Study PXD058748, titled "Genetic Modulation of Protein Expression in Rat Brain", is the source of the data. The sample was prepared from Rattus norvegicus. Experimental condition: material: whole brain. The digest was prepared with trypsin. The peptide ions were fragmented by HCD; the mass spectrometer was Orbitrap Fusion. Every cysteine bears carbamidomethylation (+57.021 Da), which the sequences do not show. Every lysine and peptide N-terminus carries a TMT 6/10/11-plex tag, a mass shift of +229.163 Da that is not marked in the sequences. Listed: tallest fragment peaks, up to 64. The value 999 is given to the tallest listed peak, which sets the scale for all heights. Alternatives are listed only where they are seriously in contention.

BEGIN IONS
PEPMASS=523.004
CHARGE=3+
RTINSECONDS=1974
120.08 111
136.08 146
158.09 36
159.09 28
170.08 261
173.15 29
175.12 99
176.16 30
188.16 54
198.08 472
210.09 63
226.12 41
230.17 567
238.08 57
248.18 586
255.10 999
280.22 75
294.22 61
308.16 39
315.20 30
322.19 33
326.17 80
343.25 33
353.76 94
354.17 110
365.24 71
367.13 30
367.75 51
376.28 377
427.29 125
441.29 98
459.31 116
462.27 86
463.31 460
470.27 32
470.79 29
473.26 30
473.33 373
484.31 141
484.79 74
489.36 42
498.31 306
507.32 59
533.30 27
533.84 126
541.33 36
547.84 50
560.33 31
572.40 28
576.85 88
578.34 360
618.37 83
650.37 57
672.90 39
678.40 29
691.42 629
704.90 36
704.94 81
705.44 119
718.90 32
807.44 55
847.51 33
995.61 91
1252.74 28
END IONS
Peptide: KFFNVPK 0.99
Calculated mass: 1565.9902 Da | Matched intensity: 24% | Backbone bonds with an ion: 6 of 6 | Protein: Iron-responsive element-binding protein 2 (Ireb2, Q62751) | Measured neutral mass: 1565.990 Da | Residues the ladder does not order: none
Matched peaks: 376.28 = y1, 473.33 = y2, 572.40 = y3, 294.22 = b1(2+), 367.75 = b2(2+), 441.29 = b3(2+), 995.61 = b4, 498.31 = b4(2+), 547.84 = b5(2+), 120.08 = imm(F), 230.17 = whole tag